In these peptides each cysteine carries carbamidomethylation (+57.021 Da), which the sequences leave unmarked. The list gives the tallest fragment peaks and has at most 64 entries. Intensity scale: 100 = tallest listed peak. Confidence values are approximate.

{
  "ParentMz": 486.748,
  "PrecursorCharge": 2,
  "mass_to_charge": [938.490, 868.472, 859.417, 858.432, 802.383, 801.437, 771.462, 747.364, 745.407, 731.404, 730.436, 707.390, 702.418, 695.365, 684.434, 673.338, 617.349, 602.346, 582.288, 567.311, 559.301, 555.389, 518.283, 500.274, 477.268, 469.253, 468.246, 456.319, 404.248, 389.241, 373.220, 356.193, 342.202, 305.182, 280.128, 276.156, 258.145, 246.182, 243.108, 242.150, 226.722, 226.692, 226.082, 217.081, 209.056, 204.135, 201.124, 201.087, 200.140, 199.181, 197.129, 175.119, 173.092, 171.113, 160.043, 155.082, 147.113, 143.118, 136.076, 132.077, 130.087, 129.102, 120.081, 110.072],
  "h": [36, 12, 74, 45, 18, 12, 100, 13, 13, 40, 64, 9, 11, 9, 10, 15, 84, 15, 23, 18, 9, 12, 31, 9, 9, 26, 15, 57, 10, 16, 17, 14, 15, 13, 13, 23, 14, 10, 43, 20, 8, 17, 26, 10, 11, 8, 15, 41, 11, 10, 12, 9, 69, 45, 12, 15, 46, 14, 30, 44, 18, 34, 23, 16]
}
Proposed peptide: IGENWPTR
Confidence: 0.90
Not ruled out: none close
Modified residues: none; Formula: C43H65N13O13; Explained intensity: 14%; Bonds covered: 6 of 7; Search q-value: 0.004; From protein: RNA helicase aquarius (AQR, O60306); Protein positions: 527-534; Cleavage: one end was not made by the enzyme; Order taken from the database: P6-T7
Ion assignments: y1 = 175.119, y3 = 373.220, y4 = 559.301, y5 = 673.338, y6 = 802.383, y7 = 859.417, b2 = 171.113, y3-NH3 = 356.193, a2 = 143.118

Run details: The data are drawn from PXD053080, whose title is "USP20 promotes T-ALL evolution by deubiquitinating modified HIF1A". Source species: Homo sapiens. Enzyme used for proteolysis: trypsin. Measurements were performed with Orbitrap Exploris 480 as the instrument. The peak lists were processed by MaxQuant, which moves fragments of known charge to their 1+ m/z.